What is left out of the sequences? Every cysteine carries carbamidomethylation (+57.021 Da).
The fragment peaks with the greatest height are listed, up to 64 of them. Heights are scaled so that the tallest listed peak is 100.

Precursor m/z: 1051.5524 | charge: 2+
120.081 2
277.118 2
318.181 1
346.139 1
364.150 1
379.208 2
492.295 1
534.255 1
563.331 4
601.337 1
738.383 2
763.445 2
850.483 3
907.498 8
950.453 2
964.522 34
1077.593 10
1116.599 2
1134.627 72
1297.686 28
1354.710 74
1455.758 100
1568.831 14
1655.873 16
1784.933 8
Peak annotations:
F immonium 120.081
int FE 277.118
b3 318.181
int FES-H2O 346.139
int FES 364.150
y3 379.208
y4 492.295
b5 534.255
y5 563.331
y7 763.445
y8 850.483
y9 907.498
b9-H2O 950.453
y10 964.522
y11 1077.593
y12 1134.627
y13 1297.686
y14 1354.710
y15 1455.758
y16 1568.831
y17 1655.873
y18 1784.933
Match: GLFESITGYGLGGSSIALFGR [99%]
PTMs: none
Theoretical neutral mass: 2101.0844 Da
Explained intensity: 99%
Bonds covered: 15 of 20
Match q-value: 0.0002
From protein: H(+)-exporting diphosphatase (PPAR00522_LOCUS9440, A0A6U0VPJ2)
Precursor neutral mass: 2101.090 Da

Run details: The sample under study is from Polytomella sp. SAG 198.80. Sample details: strain: SAG 198.80; material: cells; medium: HBP medium with butyrate (1 gC/L); time: exponential growth phase. Protease: trypsin. Instrument of acquisition: Q Exactive HF.